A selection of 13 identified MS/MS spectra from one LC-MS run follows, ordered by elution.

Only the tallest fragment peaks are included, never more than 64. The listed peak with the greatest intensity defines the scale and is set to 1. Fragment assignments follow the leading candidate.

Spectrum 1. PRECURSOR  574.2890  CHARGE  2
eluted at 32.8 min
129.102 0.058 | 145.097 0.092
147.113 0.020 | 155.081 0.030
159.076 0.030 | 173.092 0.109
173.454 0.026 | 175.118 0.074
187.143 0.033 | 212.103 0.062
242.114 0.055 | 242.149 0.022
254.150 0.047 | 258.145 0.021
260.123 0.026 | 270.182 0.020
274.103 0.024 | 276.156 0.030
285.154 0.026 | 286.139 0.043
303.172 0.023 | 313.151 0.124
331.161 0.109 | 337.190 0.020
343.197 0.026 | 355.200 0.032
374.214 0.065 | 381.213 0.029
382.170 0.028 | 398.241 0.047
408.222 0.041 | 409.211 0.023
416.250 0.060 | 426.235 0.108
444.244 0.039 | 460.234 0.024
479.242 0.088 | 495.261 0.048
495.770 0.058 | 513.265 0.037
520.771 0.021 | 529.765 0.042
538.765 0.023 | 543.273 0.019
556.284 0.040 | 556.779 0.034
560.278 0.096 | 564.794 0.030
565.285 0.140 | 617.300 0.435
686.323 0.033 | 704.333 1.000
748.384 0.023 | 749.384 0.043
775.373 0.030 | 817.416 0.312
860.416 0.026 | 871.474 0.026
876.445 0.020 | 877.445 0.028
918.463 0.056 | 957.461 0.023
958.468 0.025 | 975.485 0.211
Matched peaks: 145.097 a2+, 155.081 b2-H2O+, 159.076 int TG, 173.092 b2+, 175.118 y1+, 212.103 b3-H2O+, 242.114 int TGT-H2O, 258.145 int LSG, 260.123 int TGT, 313.151 b4-H2O+, 331.161 b4+, 374.214 y3+, 409.211 y8++, 416.250 a5+, 426.235 b5-H2O+, 444.244 b5+, 479.242 y10-H2O++, 513.265 b6-H2O+, 529.765 y11-H2O++, 538.765 y11++, 560.278 y5+, 565.285 p-H2O++, 617.300 y6+, 686.323 y7-H2O+, 704.333 y7+, 817.416 y8+, 918.463 y9+, 975.485 y10+
Potential peptides:
1) ATGTLSGGEAQR: very high, 99%
Mass error: +0.5 ppm
Intensity explained: 76%
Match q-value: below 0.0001
Probably mixed in: GVIQSAAKDEK, 2+, precursor 573.31. Ions: 147.113 y1+, 270.182 b3+, 276.156 y2+, 398.241 b4+, 748.384 y7+, 876.445 y8+

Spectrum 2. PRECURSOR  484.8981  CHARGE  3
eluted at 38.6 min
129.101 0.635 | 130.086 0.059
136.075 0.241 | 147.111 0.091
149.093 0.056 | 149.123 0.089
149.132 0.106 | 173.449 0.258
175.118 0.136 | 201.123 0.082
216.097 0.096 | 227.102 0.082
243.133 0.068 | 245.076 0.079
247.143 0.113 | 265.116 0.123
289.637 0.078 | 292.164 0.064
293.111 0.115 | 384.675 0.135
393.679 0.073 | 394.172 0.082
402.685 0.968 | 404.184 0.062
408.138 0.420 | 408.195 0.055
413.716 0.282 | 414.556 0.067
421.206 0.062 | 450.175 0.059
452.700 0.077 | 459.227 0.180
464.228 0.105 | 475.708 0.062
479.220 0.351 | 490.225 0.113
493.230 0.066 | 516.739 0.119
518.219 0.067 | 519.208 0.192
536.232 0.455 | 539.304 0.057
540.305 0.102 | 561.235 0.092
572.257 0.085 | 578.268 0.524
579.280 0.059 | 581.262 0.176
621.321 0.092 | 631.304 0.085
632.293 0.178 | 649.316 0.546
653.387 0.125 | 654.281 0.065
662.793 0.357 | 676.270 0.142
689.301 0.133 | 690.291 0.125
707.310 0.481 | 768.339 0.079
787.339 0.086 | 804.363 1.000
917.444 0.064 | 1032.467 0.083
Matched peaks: 129.101 y1-H2O+, 130.086 y1-NH3+, 136.075 Imm-Y, 147.111 y1+, 227.102 int PE, 245.076 int ED, 265.116 int YE-CO, 289.637 y4++, 292.164 b2+, 293.111 int YE, 393.679 y6-H2O++, 394.172 y6-NH3++, 402.685 y6++, 404.184 b3-NH3+, 408.138 int YED, 421.206 b3+, 459.227 y7++, 464.228 y3+, 479.220 p-NH3+++, 516.739 y8++, 518.219 b4-H2O+, 519.208 b4-NH3+, 536.232 b4+, 572.257 y9-H2O++, 578.268 y4+, 581.262 y9++, 621.321 a5+, 631.304 b5-H2O+, 632.293 b5-NH3+, 649.316 b5+, 654.281 y10-NH3++, 662.793 y10++, 689.301 y5-H2O+, 707.310 y5+, 787.339 y6-NH3+, 804.363 y6+, 917.444 y7+, 1032.467 y8+
Potential peptides:
1) KYEDLPENC[+58.0055]RK: high, 90%

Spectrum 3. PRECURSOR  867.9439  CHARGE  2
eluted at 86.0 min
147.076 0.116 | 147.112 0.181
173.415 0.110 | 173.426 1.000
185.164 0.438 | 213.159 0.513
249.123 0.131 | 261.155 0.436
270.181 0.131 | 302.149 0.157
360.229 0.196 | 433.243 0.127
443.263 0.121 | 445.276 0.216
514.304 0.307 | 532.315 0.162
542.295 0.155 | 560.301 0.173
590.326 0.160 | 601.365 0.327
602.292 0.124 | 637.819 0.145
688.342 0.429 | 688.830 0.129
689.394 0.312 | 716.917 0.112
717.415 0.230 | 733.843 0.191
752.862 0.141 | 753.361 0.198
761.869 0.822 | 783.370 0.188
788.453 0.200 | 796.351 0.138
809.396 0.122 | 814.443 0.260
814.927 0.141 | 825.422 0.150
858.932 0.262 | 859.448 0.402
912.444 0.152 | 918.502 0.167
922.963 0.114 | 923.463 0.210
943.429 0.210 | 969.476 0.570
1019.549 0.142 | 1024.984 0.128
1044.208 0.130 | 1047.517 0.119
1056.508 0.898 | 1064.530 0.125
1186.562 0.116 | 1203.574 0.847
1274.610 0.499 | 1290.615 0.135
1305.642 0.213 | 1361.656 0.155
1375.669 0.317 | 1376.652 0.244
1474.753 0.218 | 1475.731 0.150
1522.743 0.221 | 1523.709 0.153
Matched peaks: 147.112 y1+, 185.164 a2+, 213.159 b2+, 249.123 int FT, 261.155 y2+, 360.229 b3+, 443.263 b4-H2O+, 445.276 y4+, 514.304 b5-H2O+, 532.315 b5+, 542.295 y5-H2O+, 560.301 y5+, 602.292 y11++, 637.819 y12++, 688.342 y13++, 752.862 y14-H2O++, 753.361 y14-NH3++, 761.869 y14++, 825.422 y7+, 858.932 p-H2O++, 859.448 p-NH3++, 912.444 y8+, 969.476 y9+, 1047.517 b10+, 1056.508 y10+, 1186.562 y11-NH3+, 1203.574 y11+, 1274.610 y12+, 1290.615 b12+, 1361.656 b13+, 1375.669 y13+, 1474.753 b14+, 1522.743 y14+
Potential peptides:
1) LVFTAFSGSHQDAINK: very high, 99%
Mass error: -0.3 ppm
Intensity explained: 62%
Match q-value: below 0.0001

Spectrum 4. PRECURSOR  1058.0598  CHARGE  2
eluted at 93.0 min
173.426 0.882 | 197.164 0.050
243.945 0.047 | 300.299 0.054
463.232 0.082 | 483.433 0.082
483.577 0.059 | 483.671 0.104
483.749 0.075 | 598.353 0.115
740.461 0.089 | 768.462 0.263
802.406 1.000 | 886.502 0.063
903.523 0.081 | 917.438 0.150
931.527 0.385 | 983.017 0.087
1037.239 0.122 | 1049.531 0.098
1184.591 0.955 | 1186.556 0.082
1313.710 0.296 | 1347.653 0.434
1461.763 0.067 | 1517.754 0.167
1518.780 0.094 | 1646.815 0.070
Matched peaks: 598.353 b5+, 768.462 b7+, 802.406 y7+, 917.438 y8+, 931.527 b8+, 1184.591 y11+, 1313.710 b12+, 1347.653 y12+, 1517.754 y14+
Potential peptides:
1) KIVEQGIYPAVDPLESNSR: high, 90%
Mass error: +2.0 ppm
Intensity explained: 62%
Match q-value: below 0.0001

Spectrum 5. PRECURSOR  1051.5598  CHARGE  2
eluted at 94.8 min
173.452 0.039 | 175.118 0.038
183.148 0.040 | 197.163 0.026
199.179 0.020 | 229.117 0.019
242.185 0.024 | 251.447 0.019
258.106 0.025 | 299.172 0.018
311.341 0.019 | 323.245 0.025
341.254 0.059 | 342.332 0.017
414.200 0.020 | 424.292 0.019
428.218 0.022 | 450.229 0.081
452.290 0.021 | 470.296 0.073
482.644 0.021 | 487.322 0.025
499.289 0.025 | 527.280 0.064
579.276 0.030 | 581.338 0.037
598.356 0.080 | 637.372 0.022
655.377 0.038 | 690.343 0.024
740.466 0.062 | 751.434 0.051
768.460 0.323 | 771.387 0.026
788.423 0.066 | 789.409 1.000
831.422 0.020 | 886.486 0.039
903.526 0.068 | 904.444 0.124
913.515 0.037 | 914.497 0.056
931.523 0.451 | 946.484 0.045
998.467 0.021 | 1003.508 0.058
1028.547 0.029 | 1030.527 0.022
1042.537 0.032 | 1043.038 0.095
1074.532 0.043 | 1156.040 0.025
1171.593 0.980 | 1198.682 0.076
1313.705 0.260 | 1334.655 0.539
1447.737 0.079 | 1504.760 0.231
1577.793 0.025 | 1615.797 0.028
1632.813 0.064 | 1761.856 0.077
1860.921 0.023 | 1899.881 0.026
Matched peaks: 175.118 y1+, 229.117 int VE, 242.185 b2+, 258.106 int EQ, 299.172 int QGI, 323.245 b3-H2O+, 341.254 b3+, 414.200 int VEQG, 450.229 y4+, 452.290 b4-H2O+, 470.296 b4+, 579.276 y5+, 598.356 b5+, 637.372 b6-H2O+, 655.377 b6+, 740.466 a7+, 751.434 b7-NH3+, 768.460 b7+, 771.387 y7-H2O+, 789.409 y7+, 903.526 a8+, 904.444 y8+, 913.515 b8-H2O+, 914.497 b8-NH3+, 931.523 b8+, 1003.508 y9+, 1043.038 p-NH3++, 1074.532 y10+, 1171.593 y11+, 1198.682 b11+, 1313.705 b12+, 1334.655 y12+, 1447.737 y13+, 1504.760 y14+, 1615.797 y15-NH3+, 1632.813 y15+, 1761.856 y16+, 1860.921 y17+
Potential peptides:
1) KIVEQGIYPAVDPLESTSR: very high, 99%
Mass error: -0.2 ppm
Intensity explained: 87%
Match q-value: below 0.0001

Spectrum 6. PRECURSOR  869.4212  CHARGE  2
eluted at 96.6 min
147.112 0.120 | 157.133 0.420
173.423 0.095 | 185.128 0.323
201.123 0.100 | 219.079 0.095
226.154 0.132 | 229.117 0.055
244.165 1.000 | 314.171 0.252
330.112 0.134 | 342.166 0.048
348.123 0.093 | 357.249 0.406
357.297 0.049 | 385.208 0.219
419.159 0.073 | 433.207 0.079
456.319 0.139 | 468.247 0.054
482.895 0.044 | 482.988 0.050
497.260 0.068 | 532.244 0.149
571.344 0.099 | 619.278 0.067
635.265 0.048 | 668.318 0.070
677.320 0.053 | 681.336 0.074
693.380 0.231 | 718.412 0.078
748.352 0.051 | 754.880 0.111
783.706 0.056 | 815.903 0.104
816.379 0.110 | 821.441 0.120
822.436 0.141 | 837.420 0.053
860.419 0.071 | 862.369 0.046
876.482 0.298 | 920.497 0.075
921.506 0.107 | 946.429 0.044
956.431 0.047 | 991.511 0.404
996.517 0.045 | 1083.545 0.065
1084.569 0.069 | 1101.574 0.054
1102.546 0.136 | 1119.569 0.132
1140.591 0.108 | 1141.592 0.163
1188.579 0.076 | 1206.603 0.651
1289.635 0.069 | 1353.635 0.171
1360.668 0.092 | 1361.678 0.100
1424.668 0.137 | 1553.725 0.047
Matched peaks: 147.112 y1+, 157.133 a2+, 185.128 b2+, 219.079 int AM[Oxidation], 226.154 y2-H2O+, 244.165 y2+, 314.171 b3+, 330.112 int EAM[Oxidation]-H2O, 348.123 int EAM[Oxidation], 357.249 y3+, 385.208 b4+, 456.319 y4+, 468.247 b5-CH4SO+, 532.244 b5+, 571.344 y5+, 619.278 b6+, 668.318 y12-H2O++, 677.320 y12++, 718.412 y6+, 837.420 p-CH4SO++, 860.419 p-H2O++, 862.369 b8+, 876.482 y8+, 956.431 b10-CH4SO+, 991.511 y9+, 1102.546 y10-NH3+, 1119.569 y10+, 1188.579 y11-H2O+, 1206.603 y11+, 1289.635 y12-CH4SO+, 1353.635 y12+, 1424.668 y13+, 1553.725 y14+
Potential peptides:
1) AIEAM[Oxidation]SQDGTFDVLPK: very high, 99%
Mass error: -0.7 ppm
Intensity explained: 70%
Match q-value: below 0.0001
Probably mixed in: DIFGYGYVQPVHQGR, 2+, precursor 868.43. Ions: 229.117 b2+, 433.207 b4+, 497.260 y4+, 693.380 y6+, 821.441 y7+, 1140.591 y10+, 1360.668 y12+

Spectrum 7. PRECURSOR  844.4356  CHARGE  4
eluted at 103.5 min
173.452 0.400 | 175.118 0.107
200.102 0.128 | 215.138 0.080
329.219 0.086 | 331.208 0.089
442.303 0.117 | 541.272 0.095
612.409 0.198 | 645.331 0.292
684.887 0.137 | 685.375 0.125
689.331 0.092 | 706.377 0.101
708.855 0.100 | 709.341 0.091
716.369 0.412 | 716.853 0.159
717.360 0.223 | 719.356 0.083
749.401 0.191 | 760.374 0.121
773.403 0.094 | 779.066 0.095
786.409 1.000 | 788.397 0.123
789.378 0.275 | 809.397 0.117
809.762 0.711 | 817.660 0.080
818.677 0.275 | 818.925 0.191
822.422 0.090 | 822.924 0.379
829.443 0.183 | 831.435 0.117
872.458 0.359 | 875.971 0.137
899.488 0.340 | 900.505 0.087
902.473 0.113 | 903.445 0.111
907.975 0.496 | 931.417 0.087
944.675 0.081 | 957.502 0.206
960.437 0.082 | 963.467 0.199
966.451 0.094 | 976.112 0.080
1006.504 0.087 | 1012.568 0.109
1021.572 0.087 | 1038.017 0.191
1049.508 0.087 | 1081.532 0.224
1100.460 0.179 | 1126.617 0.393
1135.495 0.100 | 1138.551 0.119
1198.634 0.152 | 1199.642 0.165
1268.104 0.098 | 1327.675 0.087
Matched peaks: 175.118 y1+, 329.219 b3+, 331.208 y3+, 442.303 b4+, 612.409 b6+, 645.331 y6+, 684.887 y14++, 716.369 y7+, 749.401 y15++, 822.924 y16++, 829.443 y8+, 872.458 y17++, 875.971 y18-CH4SO++, 907.975 y18++, 957.502 y19++, 1038.017 y20++, 1081.532 y21++, 1126.617 y11+, 1138.551 y22++, 1268.104 y25++
Potential peptides:
1) SKIIGIDLGTTNSC[+58.0055]VAVM[+15.9949]EGGKPTVIANAEGVR: high, 90%

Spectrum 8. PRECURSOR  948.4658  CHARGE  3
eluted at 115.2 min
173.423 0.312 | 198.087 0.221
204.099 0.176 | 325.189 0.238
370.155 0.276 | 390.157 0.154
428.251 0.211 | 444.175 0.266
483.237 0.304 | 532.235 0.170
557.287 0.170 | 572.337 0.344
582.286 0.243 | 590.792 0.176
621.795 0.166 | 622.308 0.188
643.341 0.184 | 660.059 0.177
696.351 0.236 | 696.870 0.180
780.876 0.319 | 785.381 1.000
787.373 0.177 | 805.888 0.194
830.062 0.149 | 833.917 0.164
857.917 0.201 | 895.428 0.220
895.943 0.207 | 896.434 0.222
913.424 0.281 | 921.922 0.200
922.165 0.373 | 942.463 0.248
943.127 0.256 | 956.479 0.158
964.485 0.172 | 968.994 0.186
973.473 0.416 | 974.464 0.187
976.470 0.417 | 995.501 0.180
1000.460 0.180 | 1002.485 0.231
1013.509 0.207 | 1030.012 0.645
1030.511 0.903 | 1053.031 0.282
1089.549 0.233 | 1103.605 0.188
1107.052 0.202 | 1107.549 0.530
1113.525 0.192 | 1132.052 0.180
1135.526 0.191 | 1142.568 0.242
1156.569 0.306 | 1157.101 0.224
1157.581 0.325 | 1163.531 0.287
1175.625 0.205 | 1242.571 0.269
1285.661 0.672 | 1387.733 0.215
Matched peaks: 204.099 y2+, 325.189 int PGVA, 370.155 b3+, 390.157 y4+, 428.251 int LEGK, 444.175 y5-NH3+, 483.237 b4+, 532.235 y6+, 621.795 b13++, 785.381 y9+, 913.424 b10+, 942.463 p-H2O+++, 973.473 b19++, 1000.460 b11+, 1030.012 b20++, 1030.511 b20++ isotope, 1107.052 b22++, 1113.525 b12+, 1156.569 b23++, 1242.571 b13+
Potential peptides:
1) MTHISTGGGASLEFLEGKELPGVAAADNA: high, 90%
Mass error: -1.8 ppm
Intensity explained: 38%
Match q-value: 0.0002

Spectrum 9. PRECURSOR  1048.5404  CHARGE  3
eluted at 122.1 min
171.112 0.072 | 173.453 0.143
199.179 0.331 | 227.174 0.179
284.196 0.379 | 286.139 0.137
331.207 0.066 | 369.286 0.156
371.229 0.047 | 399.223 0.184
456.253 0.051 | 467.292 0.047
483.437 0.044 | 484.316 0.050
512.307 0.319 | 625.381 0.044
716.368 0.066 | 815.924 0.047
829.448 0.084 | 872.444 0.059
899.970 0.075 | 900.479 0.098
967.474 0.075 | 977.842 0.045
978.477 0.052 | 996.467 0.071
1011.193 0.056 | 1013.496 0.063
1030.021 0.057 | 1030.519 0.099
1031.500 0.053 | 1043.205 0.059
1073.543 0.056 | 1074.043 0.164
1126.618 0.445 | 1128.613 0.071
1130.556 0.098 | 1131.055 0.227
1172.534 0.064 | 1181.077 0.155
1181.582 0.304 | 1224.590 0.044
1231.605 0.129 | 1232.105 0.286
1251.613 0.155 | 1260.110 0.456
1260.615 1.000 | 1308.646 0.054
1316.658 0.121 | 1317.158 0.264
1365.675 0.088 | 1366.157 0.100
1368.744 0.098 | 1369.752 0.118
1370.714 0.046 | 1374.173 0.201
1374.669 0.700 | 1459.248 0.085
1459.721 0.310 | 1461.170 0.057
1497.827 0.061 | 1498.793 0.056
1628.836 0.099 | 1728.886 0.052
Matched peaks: 171.112 int IG, 199.179 a2+, 227.174 b2+, 284.196 b3+, 286.139 int GID, 331.207 y3+, 399.223 int IGID, 456.253 y9-NH3++, 512.307 b5+, 625.381 b6+, 716.368 y7+, 829.448 y8+, 899.970 y18++, 900.479 y18++ isotope, 1030.021 y20++, 1030.519 y20++ isotope, 1073.543 y21++, 1126.618 y11+, 1130.556 y22++, 1131.055 y22++ isotope, 1181.077 y23++, 1181.582 y23++ isotope, 1231.605 y24++, 1232.105 y24++ isotope, 1251.613 y25-NH3++, 1260.110 y25++, 1260.615 y25++ isotope, 1316.658 y26++, 1317.158 y26++ isotope, 1365.675 y27-NH3++, 1368.744 y14+, 1369.752 y14+ isotope, 1374.173 y27++, 1459.248 y29++, 1497.827 y15+, 1628.836 y16+
Potential peptides:
1) IIGIDLGTTNSC[+58.0055]VAVMEGGKPTVIANAEGVR: high, 90%

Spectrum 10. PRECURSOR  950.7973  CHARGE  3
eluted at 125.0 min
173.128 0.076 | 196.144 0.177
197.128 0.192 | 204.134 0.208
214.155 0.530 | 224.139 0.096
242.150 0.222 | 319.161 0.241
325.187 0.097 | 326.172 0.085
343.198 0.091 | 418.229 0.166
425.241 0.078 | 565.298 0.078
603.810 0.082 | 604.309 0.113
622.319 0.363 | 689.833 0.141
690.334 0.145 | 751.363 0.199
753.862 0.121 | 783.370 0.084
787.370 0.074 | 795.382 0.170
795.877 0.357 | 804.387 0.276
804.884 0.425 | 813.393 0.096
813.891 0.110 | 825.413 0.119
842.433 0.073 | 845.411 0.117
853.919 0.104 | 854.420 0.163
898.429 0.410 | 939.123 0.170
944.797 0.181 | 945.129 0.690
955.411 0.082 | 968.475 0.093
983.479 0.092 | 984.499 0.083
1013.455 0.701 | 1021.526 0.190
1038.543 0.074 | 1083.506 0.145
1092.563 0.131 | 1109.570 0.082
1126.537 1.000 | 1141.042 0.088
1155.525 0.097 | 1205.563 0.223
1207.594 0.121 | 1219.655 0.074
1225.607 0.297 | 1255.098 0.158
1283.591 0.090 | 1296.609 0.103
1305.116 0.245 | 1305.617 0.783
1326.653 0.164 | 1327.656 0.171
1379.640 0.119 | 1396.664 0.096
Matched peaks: 197.128 int PV, 204.134 y2+, 214.155 a2+, 224.139 b2-H2O+, 242.150 b2+, 319.161 y3+, 325.187 b3-H2O+, 326.172 b3-NH3+, 343.198 b3+, 418.229 y4+, 425.241 b4-NH3+, 565.298 y5+, 603.810 b11-H2O++, 604.309 y6-H2O+, 622.319 y6+, 689.833 b13-H2O++, 690.334 b13-H2O++ isotope, 751.363 y7+, 753.862 b14-H2O++, 804.387 b15-H2O++, 804.884 b15-NH3++, 813.393 b15++, 813.891 y15++, 825.413 b7-NH3+, 842.433 b7+, 853.919 b16-H2O++, 854.420 b16-NH3++, 898.429 y8+, 944.797 p-H2O+++, 945.129 p-NH3+++, 968.475 b18-NH3++, 1013.455 y9+, 1021.526 b9-NH3+, 1092.563 b10-NH3+, 1126.537 y10+, 1207.594 b11-NH3+, 1225.607 y11+, 1296.609 y24-NH3++, 1305.116 y24++, 1326.653 y12+, 1327.656 y12+ isotope, 1379.640 b13-NH3+, 1396.664 b13+
Potential peptides:
1) QITVEDRPVADGDQTVIDFEGFVDGK: very high, 99%
Mass error: -0.7 ppm
Intensity explained: 74%
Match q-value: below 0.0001

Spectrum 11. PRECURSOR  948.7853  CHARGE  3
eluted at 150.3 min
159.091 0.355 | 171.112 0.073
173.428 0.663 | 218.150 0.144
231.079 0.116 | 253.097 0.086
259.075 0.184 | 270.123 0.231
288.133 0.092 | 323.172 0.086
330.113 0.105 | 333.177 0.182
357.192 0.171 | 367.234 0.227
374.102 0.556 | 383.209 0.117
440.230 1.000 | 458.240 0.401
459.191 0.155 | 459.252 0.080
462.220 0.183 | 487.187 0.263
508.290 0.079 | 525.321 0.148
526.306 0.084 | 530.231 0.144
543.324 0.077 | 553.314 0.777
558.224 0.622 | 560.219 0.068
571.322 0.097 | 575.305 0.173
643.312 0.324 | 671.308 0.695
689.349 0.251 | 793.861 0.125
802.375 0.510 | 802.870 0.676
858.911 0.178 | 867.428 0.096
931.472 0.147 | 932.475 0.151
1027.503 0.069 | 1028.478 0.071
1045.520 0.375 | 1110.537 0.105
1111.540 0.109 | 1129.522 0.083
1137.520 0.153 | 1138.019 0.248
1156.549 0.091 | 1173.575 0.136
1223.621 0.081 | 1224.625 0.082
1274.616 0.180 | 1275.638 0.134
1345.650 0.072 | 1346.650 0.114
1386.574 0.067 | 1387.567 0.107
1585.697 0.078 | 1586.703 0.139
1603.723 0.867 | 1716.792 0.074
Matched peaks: 159.091 Imm-W, 171.112 b2+, 218.150 y2+, 231.079 int PC[+58.0055]-CO, 259.075 int PC[+58.0055], 270.123 int WT-H2O, 288.133 int WT, 330.113 int PC[+58.0055]A, 333.177 y3+, 357.192 b3+, 374.102 int PC[+58.0055]D, 440.230 b4-H2O+, 458.240 b4+, 462.220 y4+, 487.187 int IPC[+58.0055]D, 553.314 b5-H2O+, 558.224 int PC[+58.0055]DIA, 571.322 b5+, 575.305 y5+, 671.308 int PC[+58.0055]DIAL, 689.349 y6+, 793.861 y14-NH3++, 802.375 y14++, 802.870 y14++ isotope, 858.911 y15++, 931.472 y8+, 932.475 y8+ isotope, 1027.503 y9-H2O+, 1028.478 y9-NH3+, 1045.520 y9+, 1110.537 b10-H2O+, 1111.540 b10-H2O+ isotope, 1137.520 y20++, 1138.019 y20++ isotope, 1156.549 y10-NH3+, 1173.575 y10+, 1223.621 b11-H2O+, 1224.625 b11-H2O+ isotope, 1274.616 y11+, 1345.650 y12+, 1346.650 y12+ isotope, 1585.697 y14-H2O+, 1586.703 y14-NH3+, 1603.723 y14+, 1716.792 y15+
Potential peptides:
1) GIWTIPC[+58.0055]DIALPC[+58.0055]ATQNELNLEDAK: high, 90%

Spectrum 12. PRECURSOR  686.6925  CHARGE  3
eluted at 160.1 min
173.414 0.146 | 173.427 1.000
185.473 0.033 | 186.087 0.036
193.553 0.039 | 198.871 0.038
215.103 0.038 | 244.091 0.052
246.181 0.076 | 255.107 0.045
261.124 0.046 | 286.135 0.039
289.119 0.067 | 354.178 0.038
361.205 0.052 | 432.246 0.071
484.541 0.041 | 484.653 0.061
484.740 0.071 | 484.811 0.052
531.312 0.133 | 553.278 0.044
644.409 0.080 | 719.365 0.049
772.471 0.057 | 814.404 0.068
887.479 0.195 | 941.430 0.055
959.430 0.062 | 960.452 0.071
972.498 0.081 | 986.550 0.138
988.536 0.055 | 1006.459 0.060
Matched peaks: 186.087 b2+, 246.181 y2+, 255.107 b3-H2O+, 354.178 b4-H2O+, 361.205 y3+, 432.246 y4+, 531.312 y5+, 887.479 y8+, 941.430 b9-H2O+, 959.430 b9+, 986.550 y9+
Potential peptides:
1) ANSVELTDEIVDQIVADVK: very high, 99%
Mass error: +1.4 ppm
Intensity explained: 28%
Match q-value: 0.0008

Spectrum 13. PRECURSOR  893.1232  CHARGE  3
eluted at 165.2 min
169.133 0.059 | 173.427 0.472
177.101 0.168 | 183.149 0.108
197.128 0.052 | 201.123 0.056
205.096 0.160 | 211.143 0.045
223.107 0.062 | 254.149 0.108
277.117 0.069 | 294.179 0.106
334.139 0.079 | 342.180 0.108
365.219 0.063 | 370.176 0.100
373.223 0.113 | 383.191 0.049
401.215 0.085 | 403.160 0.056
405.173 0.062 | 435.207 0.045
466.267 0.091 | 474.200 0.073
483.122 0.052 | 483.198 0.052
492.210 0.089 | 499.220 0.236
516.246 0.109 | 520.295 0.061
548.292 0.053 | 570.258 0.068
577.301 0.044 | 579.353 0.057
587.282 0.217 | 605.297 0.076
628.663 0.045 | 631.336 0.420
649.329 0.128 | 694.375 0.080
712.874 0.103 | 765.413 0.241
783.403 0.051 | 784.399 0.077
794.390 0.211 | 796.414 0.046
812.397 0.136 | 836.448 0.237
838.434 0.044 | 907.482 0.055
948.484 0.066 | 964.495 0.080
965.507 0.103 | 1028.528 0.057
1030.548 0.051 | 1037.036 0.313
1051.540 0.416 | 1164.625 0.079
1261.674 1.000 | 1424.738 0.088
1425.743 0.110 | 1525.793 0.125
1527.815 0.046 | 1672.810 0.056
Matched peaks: 169.133 int PV-CO, 177.101 a2+, 183.149 int IP-CO, 197.128 int PV, 201.123 int SI, 205.096 b2+, 211.143 int IP, 254.149 int PVG, 277.117 int FE, 294.179 y2+, 334.139 b3+, 365.219 y3+, 401.215 int PVGF, 405.173 b4+, 466.267 y4+, 474.200 b5-H2O+, 492.210 b5+, 577.301 a6+, 579.353 y5+, 587.282 b6-H2O+, 605.297 b6+, 631.336 y12++, 649.329 int PVGFFT, 694.375 y6+, 712.874 y13++, 765.413 y7+, 783.403 b8-H2O+, 836.448 y8+, 964.495 y9+, 1028.528 y19-NH3++, 1037.036 y19++, 1051.540 y10+, 1164.625 y11+, 1261.674 y12+, 1424.738 y13+, 1425.743 y13+ isotope, 1525.793 y14+
Potential peptides:
1) GFEASIPVGFFTYPISQAADITAFK: very high, 99%
Mass error: +0.1 ppm
Intensity explained: 68%
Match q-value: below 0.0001

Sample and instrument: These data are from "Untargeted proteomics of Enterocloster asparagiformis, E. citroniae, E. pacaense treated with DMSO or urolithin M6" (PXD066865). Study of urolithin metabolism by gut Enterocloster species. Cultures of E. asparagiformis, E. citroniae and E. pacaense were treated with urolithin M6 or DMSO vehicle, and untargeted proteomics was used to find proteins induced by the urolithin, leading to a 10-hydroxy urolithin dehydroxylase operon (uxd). Sample details: material: cell lysate; treatment: vehicle (DMSO); time: 4 h. The peptides come from proteins digested with trypsin. What were the spectra measured on? Orbitrap Fusion.